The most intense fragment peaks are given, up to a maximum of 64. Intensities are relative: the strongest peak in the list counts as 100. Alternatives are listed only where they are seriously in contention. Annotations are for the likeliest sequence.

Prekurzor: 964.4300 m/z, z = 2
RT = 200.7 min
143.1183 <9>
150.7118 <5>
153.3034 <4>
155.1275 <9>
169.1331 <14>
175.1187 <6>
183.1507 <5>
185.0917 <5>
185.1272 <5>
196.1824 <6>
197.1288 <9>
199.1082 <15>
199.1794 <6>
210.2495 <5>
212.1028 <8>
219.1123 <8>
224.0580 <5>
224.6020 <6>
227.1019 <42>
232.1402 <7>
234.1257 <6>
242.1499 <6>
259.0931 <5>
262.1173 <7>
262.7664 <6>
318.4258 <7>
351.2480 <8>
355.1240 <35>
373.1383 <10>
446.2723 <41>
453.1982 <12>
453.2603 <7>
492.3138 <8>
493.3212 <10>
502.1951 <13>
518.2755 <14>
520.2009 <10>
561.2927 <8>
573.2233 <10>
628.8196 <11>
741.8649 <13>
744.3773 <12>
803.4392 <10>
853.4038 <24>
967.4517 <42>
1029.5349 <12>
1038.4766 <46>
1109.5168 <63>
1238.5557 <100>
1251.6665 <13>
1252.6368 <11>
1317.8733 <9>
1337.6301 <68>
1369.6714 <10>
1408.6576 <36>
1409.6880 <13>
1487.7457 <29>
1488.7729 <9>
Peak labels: 175.1187 [y(1)], 219.1123 [internal FA], 232.1402 [y(2)], 234.1257 [internal NF-CO], 259.0931 [b(2)], 262.1173 [internal NF], 355.1240 [b(3)-H2O], 373.1383 [b(3)], 446.2723 [y(4)], 502.1951 [b(4)-H2O], 520.2009 [b(4)], 561.2927 [y(5)], 573.2233 [b(5)-H2O], 853.4038 [y(7)], 967.4517 [y(8)], 1038.4766 [y(9)], 1109.5168 [y(10)], 1238.5557 [b(11)], 1337.6301 [y(12)], 1408.6576 [y(13)]
Peptide call: EENFAVEAANYQ[Deamidated]DTIGR - 0.90
Molecular formula: C82H122N22O32; Monoisotopic mass: 1926.8596 Da; Share of listed intensity explained: 59%; Cleavages seen: 13 of 16; Protein match: Vimentin (VIM, P08670); Location: 348-364; Species: Homo sapiens

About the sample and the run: Species: Homo sapiens. Sample conditions: strain: U2OS; material: whole cell lysate; method: SILAC (light vs heavy arginine), Q Exactive Top10 DDA. Fragmentation was done with HCD.